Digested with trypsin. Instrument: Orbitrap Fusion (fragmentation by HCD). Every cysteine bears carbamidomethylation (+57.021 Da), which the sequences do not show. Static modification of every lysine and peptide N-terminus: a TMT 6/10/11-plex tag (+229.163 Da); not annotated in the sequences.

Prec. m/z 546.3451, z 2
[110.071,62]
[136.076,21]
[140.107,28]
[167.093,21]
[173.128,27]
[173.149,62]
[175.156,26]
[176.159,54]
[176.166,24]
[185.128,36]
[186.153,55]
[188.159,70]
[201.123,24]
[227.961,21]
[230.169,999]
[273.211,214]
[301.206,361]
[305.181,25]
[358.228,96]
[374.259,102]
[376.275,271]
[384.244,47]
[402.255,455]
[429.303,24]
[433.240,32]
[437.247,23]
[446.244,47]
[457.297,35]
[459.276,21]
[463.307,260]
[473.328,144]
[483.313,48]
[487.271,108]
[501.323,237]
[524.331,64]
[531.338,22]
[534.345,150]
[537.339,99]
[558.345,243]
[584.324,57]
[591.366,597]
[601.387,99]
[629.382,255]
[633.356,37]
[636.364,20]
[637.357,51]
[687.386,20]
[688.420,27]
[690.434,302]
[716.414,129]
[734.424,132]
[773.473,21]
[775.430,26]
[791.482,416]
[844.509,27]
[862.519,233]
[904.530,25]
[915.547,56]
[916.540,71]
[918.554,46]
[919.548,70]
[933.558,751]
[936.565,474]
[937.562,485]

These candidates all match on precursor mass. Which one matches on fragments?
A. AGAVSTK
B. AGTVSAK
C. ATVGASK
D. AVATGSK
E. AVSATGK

Which one? C, ATVGASK.

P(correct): 0.99
Assignments:
int. TV-CO 173.128
int. TV 201.123
whole tag 230.169
a1 273.211
b1 301.206
a2 374.259
y1 376.275
b2-H2O 384.244
b2 402.255
y2 463.307
a3 473.328
b3-H2O 483.313
b3 501.323
y3 534.345
parent-H2O++ 537.339
b4 558.345
y4 591.366
a5 601.387
b5 629.382
a6 688.420
y5 690.434
b6 716.414
y6-H2O 773.473
y6 791.482